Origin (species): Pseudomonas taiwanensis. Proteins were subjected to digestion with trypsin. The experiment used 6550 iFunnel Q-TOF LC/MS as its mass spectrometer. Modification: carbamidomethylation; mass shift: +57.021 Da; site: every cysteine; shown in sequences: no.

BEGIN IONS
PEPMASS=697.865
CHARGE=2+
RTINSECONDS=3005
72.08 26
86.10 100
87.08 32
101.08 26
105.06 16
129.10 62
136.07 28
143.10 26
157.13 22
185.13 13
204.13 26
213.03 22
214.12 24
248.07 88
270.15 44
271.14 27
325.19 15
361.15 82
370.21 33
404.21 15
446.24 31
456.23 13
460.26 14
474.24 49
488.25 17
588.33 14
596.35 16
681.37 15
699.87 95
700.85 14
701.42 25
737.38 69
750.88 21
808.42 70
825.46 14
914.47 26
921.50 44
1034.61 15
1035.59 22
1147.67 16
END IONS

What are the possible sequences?
SCLLLAGLYAEGK
Conf.: confident
Competing matches: none found

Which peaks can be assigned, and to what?
imm(L/I)	86.10
y1-H2O	129.10
imm(Y)	136.07
internal LA-CO	157.13
internal LA	185.13
y2	204.13
b2	248.07
b3	361.15
y4	404.21
a4	446.24
b4-H2O	456.23
b4	474.24
y7	737.38
y8	808.42
y9	921.50
y11	1147.67

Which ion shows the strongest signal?
m/z 86.10 is imm(L/I): the immonium ion of leucine or isoleucine.

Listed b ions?
b2, b3 and b4.

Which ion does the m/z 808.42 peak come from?
m/z 808.42 is y8: the last 8 residues (AGLYAEGK), charge 1+.

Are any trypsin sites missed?
Missed sites: 0.